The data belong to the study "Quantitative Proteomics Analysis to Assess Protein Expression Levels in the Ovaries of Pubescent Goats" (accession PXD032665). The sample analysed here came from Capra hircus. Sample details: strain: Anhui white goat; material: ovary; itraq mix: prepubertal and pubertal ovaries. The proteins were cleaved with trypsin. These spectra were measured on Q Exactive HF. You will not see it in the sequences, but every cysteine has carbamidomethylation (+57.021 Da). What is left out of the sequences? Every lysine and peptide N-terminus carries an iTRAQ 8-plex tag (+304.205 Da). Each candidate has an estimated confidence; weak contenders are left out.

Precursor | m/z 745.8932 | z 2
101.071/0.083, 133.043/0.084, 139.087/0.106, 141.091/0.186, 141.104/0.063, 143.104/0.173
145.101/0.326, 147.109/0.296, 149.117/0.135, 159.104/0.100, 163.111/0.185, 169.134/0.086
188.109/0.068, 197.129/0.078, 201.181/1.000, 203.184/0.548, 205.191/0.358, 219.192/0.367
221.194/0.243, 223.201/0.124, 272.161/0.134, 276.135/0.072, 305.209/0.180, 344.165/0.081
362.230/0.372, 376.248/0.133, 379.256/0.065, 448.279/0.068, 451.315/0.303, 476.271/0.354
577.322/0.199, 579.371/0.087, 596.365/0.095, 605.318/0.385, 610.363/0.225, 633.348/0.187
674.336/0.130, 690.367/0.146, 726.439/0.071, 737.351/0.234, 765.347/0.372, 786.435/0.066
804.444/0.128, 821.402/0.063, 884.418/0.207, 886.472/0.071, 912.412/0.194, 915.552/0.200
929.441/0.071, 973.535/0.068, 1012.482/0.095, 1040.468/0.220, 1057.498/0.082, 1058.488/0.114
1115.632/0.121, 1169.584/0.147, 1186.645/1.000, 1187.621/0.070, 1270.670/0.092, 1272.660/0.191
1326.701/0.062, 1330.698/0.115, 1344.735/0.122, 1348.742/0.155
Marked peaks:
451.315	y1
579.371	y2
726.439	y3
886.472	y4
362.230	b1
476.271	b2
605.318	b3
765.347	b4
912.412	b5
1040.468	b6
448.279	a2
577.322	a3
737.351	a4
884.418	a5
1012.482	a6
101.071	imm(Q)
133.043	imm(C(cam))
305.209	intact tag
Best candidate: GNECFQK
Assignment confidence: very high
Modifications: only the fixed ones; Backbone bonds with an ion: 6 of 6; Observed mass: 1489.772 Da